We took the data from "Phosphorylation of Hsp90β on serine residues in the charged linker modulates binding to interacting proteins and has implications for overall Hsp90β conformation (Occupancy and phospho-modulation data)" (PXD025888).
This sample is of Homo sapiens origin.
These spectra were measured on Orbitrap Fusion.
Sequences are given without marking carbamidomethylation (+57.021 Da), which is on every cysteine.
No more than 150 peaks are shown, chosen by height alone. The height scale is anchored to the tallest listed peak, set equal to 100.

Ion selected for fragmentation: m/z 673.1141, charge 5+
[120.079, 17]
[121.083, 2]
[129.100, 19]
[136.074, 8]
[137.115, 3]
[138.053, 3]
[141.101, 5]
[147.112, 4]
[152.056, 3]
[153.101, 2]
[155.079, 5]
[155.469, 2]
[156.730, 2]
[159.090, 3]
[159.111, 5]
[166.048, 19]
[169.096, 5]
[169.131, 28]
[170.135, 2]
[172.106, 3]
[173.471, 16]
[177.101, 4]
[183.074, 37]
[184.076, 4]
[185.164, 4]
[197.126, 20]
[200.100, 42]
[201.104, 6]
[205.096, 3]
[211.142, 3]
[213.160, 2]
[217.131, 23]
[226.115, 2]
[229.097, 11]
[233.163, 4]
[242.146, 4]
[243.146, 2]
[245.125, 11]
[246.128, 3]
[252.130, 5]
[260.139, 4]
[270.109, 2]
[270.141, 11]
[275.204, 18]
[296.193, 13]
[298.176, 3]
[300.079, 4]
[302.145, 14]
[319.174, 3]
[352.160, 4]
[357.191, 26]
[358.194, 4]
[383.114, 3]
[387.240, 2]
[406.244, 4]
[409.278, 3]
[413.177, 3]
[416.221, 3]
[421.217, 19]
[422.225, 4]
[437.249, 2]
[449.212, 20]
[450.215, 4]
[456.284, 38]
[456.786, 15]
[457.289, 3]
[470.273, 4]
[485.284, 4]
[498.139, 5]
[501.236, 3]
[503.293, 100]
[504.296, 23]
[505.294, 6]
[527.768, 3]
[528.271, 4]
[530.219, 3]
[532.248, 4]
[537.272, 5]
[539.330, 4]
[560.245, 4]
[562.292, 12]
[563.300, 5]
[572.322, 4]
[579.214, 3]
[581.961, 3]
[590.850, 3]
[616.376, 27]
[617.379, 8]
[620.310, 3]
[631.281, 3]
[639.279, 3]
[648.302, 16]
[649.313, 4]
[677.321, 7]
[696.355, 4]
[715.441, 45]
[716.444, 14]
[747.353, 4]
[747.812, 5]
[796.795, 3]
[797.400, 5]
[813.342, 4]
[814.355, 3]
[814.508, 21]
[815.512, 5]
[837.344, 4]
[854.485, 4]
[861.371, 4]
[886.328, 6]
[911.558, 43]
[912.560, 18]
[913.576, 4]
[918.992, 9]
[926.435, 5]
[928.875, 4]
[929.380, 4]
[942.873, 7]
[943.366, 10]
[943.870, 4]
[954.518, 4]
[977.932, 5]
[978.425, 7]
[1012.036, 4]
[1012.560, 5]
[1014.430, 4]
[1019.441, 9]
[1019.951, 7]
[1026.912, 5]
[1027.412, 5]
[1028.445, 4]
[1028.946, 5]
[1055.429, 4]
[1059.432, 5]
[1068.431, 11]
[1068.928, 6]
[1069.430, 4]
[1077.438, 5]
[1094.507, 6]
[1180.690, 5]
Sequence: AQPFGFIDS[Phospho]DT[Phospho]DAEEERIPATPVVIPMKK (0.99)
Molecular formula: C143H227N35O52P2S
Calculated mass: 3360.5390 Da
Explained intensity: 71%
Bonds covered: 16 of 28
Organism: Homo sapiens
Observed mass: 3360.534 Da
Residues the ladder does not order: A1-Q2, P3-G5, I7-T11, E15-I18, P19-T21
Explained peaks: 120.079 = Imm-F, 121.083 = Imm-F isotope, 129.100 = y1-H2O, 141.101 = internal PA-CO, 147.112 = y1, 169.096 = internal PA, 169.131 = internal PV-CO, 170.135 = internal PV-CO isotope, 172.106 = a2, 177.101 = internal FG-CO, 183.074 = b2-NH3, 184.076 = b2-NH3 isotope, 185.164 = internal VI-CO, 197.126 = internal PV, 200.100 = b2, 201.104 = internal PM-CO, 205.096 = internal FG, 211.142 = internal IP, 213.160 = internal VI, 217.131 = internal PF-CO, 226.115 = internal QP, 229.097 = internal PM, 245.125 = internal PF, 246.128 = internal PF isotope, 252.130 = internal PAT-H2O, 260.139 = internal MK, 270.141 = internal PAT, 275.204 = y2, 296.193 = internal PVV, 298.176 = internal TPV, 302.145 = internal PFG, 352.160 = internal FGF, 357.191 = internal PMK, 358.194 = internal PMK isotope, 406.244 = y3, 409.278 = internal PVVI, 449.212 = internal PFGF, 450.215 = internal PFGF isotope, 456.284 = y8++, 456.786 = y8++ isotope, 457.289 = y8++ 2nd isotope, 470.273 = internal IPMK, 485.284 = y4-H2O, 501.236 = b5, 503.293 = y4, 504.296 = y4 isotope, 505.294 = y4 2nd isotope, 528.271 = internal EERI, 562.292 = internal PFGFI, 563.300 = internal PFGFI isotope, 590.850 = y11++, 616.376 = y5, 617.379 = y5 isotope, 620.310 = a6, 631.281 = b6-NH3, 648.302 = b6, 649.313 = b6 isotope, 677.321 = internal PFGFID, 715.441 = y6, 716.444 = y6 isotope, 814.508 = y7, 815.512 = y7 isotope, 854.485 = y15++, 911.558 = y8, 912.560 = y8 isotope, 913.576 = y8 2nd isotope, 918.992 = y16++, 954.518 = y17++, 1012.036 = y18++, 1180.690 = y11